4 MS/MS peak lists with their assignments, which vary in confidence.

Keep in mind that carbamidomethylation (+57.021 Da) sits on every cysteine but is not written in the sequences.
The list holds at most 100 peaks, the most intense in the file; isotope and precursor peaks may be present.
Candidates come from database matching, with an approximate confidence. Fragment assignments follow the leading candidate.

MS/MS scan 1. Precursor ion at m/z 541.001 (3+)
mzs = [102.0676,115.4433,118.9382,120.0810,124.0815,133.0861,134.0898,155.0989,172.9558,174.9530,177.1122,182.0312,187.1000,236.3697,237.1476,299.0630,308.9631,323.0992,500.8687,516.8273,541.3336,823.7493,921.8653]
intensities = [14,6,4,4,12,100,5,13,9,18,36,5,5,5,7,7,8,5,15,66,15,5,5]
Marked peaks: no assignments
Interpretation: no peptide assigned
Observed mass: 1619.981 Da

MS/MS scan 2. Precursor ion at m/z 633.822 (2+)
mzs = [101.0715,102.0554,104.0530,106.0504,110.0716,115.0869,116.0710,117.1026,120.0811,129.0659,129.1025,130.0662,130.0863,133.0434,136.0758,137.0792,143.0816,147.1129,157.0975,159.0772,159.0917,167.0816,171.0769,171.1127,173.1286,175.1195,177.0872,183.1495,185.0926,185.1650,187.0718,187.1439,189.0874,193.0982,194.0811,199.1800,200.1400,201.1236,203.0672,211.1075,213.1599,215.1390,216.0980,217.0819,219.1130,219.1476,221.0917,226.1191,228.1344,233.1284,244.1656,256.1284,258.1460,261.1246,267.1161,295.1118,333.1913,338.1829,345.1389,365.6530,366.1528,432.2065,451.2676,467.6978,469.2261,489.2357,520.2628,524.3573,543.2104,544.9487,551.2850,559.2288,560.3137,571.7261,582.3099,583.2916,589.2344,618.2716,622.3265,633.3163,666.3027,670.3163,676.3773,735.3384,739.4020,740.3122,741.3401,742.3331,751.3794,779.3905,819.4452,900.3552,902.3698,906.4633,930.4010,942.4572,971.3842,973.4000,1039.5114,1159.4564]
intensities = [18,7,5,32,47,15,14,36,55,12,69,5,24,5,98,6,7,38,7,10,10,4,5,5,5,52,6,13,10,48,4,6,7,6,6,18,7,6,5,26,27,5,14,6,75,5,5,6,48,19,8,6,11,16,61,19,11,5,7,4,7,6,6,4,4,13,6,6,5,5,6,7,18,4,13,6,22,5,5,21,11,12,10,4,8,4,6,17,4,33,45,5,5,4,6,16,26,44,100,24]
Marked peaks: 147.1129 y(1) +K, 551.2850 y(4) +EFQ, 666.3027 y(5) +D, 779.3905 y(6) +L, 942.4572 y(7) +Y, 1039.5114 y(8) +P, 520.2628 y(8)^2+, 228.1344 b(2) +VQ, 129.1025 y(1)-18, 130.0863 y(1)-17, 258.1460 y(2)-17, 211.1075 b(2)-17, 200.1400 a(2), 489.2357 PYLD internal, 101.0715 Imm-Q, 102.0554 Imm-E, 120.0811 Imm-F, 136.0758 Imm-Y, 137.0792 Imm-Y isotope
Interpretation: VQPYLDEFQK
Posterior probability: 95%
Backbone bonds with an ion: 6 of 9
Observed mass: 1265.629 Da

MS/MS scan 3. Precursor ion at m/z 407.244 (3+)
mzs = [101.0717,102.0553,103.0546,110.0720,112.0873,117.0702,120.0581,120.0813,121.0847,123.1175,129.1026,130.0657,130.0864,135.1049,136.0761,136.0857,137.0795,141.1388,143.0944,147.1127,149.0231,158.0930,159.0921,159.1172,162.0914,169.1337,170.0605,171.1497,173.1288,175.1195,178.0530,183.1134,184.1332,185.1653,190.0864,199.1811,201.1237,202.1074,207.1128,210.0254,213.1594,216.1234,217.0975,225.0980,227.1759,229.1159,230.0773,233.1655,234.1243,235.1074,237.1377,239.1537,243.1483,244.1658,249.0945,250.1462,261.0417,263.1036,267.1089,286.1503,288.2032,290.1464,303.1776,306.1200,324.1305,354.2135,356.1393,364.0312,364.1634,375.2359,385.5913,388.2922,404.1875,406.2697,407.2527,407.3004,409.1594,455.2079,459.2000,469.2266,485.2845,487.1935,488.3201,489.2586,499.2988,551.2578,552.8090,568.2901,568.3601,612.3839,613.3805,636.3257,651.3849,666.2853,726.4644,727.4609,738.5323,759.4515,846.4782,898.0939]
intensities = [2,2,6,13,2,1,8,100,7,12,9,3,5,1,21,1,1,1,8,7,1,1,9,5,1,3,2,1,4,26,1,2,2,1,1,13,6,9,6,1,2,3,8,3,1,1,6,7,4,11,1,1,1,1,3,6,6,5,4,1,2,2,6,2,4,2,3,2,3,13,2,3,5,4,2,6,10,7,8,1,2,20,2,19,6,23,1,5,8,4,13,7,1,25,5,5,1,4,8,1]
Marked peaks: no assignments
Interpretation: not identified
Observed mass: 1218.710 Da

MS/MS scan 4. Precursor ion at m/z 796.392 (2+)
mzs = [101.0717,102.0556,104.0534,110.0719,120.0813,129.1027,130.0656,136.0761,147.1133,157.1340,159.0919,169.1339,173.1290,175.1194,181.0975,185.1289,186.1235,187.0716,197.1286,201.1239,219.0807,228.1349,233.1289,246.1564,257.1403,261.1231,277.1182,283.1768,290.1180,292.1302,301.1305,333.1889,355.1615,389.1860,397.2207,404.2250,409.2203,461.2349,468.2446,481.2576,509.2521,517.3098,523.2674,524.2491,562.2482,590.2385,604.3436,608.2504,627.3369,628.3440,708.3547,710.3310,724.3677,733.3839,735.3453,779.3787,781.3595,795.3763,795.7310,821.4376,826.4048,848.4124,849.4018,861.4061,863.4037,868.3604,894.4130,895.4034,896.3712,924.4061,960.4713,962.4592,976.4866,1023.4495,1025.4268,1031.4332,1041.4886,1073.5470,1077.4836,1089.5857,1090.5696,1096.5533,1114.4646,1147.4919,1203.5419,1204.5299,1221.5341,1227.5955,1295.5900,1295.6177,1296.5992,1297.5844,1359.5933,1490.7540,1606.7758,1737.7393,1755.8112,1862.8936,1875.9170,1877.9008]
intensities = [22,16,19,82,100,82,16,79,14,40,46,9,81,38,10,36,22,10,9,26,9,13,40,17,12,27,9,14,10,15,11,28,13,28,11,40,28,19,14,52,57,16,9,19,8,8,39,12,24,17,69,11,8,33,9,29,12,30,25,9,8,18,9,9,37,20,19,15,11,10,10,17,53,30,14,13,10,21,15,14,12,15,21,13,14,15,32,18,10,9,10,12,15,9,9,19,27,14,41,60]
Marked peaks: no assignments
Interpretation: unknown
Observed mass: 1590.769 Da

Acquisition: Sampled organism(s): Trypanosoma brucei. The enzyme used for digestion was trypsin. Note that the instrument was Q Exactive. Processing: isotope clusters collapsed and converted to charge 1; other peaks left as measured.